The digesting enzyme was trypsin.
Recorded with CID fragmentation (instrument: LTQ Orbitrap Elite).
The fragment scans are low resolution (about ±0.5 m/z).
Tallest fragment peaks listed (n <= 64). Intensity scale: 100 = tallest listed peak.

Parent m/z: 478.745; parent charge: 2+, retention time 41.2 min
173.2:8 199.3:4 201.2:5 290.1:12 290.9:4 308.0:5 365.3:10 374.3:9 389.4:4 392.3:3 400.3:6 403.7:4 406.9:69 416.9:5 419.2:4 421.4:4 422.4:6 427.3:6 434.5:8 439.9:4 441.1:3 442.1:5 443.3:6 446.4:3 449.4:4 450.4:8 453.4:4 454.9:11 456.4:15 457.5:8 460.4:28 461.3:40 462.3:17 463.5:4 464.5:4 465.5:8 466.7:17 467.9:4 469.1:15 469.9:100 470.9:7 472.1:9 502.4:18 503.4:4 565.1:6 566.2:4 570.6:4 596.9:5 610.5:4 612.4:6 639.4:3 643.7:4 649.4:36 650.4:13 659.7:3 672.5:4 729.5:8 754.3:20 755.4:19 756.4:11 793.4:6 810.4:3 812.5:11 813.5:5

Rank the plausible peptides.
{"GSYFQNLK": "99%"}

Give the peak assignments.
469.9  p-H2O++
406.9  y6++
649.4  y5
502.4  y4
650.4  y5 isotope
290.1  b3-H2O
812.5  y6
374.3  y3
793.4  b7-NH3
813.5  y6 isotope
503.4  y4 isotope
810.4  b7

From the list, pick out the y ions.
y3, y4, y5 and y6.

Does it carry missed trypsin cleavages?
Zero.